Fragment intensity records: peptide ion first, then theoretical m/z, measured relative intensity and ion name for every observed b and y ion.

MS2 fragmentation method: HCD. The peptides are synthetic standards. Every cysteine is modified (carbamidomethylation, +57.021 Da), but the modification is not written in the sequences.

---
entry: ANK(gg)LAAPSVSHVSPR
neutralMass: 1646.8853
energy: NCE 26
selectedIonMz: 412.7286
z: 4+
x: [175.119, 186.087, 272.172, 298.169, 322.510, 341.685, 346.189, 359.204, 391.219, 428.225, 434.735, 458.272, 483.262, 483.772, 518.780, 526.290, 541.309, 554.299, 595.331, 612.346, 682.363, 683.383, 737.394, 781.432, 868.464]
ab: [6.0, 2.0, 5.0, 4.0, 29.0, 4.0, 2.0, 13.0, 6.0, 10.0, 17.0, 13.0, 70.0, 100.0, 27.0, 6.0, 7.0, 12.0, 12.0, 14.0, 14.0, 19.0, 13.0, 4.0, 5.0]
annotation: ["y_1", "b_2", "y_2", "y_5^2", "y_9^3", "y_6^2", "y_10^3", "y_3", "y_7^2", "b_3", "y_8^2", "y_4", "y_9^2", "b_9^2", "y_10^2", "y_14^3", "b_4", "y_11^2", "y_5", "b_5", "y_6", "b_6", "b_14^2", "y_7", "y_8"]

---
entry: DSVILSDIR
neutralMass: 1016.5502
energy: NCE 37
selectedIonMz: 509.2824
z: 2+
x: [175.119, 203.066, 288.203, 302.135, 403.230, 415.219, 490.262, 603.346, 716.430, 815.499]
ab: [26.0, 20.0, 69.0, 22.0, 6.0, 3.0, 42.0, 100.0, 86.0, 10.0]
annotation: ["y_1", "b_2", "y_2", "b_3", "y_3", "b_4", "y_4", "y_5", "y_6", "y_7"]

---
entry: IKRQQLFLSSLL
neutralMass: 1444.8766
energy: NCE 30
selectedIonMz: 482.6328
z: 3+
x: [132.102, 245.186, 384.248, 457.782, 514.324, 557.840, 601.356, 654.405, 657.898, 767.489, 914.557, 1027.641, 1201.705]
ab: [100.0, 11.0, 6.0, 31.0, 36.0, 18.0, 36.0, 4.0, 6.0, 8.0, 6.0, 4.0, 4.0]
annotation: ["y_1", "y_2", "b_6^2", "b_7^2", "b_8^2", "b_9^2", "b_10^2", "b_5", "b_11^2", "b_6", "b_7", "b_8", "b_10"]

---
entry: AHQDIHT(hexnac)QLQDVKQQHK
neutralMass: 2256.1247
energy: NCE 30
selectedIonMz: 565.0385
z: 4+
x: [147.113, 209.103, 284.172, 334.696, 337.162, 384.230, 412.230, 452.189, 505.773, 540.289, 564.960, 565.273, 626.344, 668.384, 767.452, 882.479]
ab: [10.0, 32.0, 3.0, 1.0, 2.0, 19.0, 1.0, 12.0, 3.0, 6.0, 5.0, 100.0, 2.0, 6.0, 5.0, 5.0]
annotation: ["y_1", "b_2", "y_2", "y_5^2", "b_3", "y_6^2", "y_3", "b_4", "y_8^2", "y_4", "y_12^3", "b_5", "y_10^2", "y_5", "y_6", "y_7"]

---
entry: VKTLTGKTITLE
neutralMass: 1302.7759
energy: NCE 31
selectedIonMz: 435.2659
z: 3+
x: [148.060, 228.171, 261.145, 329.218, 415.261, 442.302, 471.803, 522.327, 543.350, 728.466, 761.440, 829.514, 942.598, 1043.646]
ab: [100.0, 19.0, 12.0, 6.0, 1.0, 4.0, 3.0, 7.0, 5.0, 3.0, 1.0, 4.0, 2.0, 2.0]
annotation: ["y_1", "b_2", "y_2", "b_3", "b_8^2", "b_4", "b_9^2", "b_10^2", "b_5", "b_7", "y_7", "b_8", "b_9", "b_10"]

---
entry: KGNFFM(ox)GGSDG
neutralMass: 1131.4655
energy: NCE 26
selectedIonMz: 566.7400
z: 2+
x: [191.066, 278.098, 297.655, 300.167, 335.120, 371.173, 392.141, 399.684, 428.195, 447.235, 471.711, 529.224, 539.177, 594.303, 686.245, 741.339, 798.360, 833.313, 855.382, 942.414, 1057.441]
ab: [73.0, 18.0, 6.0, 16.0, 3.0, 20.0, 27.0, 22.0, 28.0, 35.0, 18.0, 30.0, 21.0, 55.0, 18.0, 100.0, 32.0, 3.0, 69.0, 91.0, 4.0]
annotation: ["y_2", "y_3", "b_5^2", "b_3", "y_4", "b_6^2", "y_5", "b_7^2", "b_8^2", "b_4", "b_9^2", "b_10^2", "y_6", "b_5", "y_7", "b_6", "b_7", "y_8", "b_8", "b_9", "b_10"]